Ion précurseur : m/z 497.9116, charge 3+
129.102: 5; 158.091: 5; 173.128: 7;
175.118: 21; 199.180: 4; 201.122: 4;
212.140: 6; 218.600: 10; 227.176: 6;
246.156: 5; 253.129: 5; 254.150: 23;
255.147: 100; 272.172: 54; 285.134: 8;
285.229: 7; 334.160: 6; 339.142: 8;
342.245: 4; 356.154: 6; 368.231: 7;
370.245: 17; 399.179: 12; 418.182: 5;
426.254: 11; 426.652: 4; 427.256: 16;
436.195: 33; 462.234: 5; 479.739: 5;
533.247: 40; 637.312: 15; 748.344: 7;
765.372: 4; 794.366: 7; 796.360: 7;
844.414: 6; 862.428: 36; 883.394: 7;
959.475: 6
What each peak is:
- y6, 637.312
- y7 +Q, 765.372
- y8 +P, 862.428
- y9 +P, 959.475
- b4, 339.142
- b5 +P, 436.195
- b5++, 218.600
- b6 +P, 533.247
- y1-H2O, 129.102
- y7-NH3, 748.344
- y8-H2O, 844.414
- b5-H2O, 418.182
Top candidate: GHSGPPPPQTQSSSK [0.90]
Elemental formula: C62H98N20O23
Share of listed intensity explained: 32%
Bonds covered: 6 of 14
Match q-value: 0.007
Measured neutral mass: 1490.713 Da
Residues whose order the peaks leave open: G1-G4, T10-K15

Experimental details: The sample material stems from Mus musculus. Sample conditions: strain: EGFP-SSC cell line; material: spermatogonial stem cell lysate; treatment: H3S10ph peptide bait; time: 48 h differentiation co-culture; extract: biotin-streptavidin peptide pull-down, on-bead digest. Cleaved with trypsin. MS instrument: Orbitrap Fusion Lumos. The peak lists were processed by MaxQuant, which moves fragments of known charge to their 1+ m/z.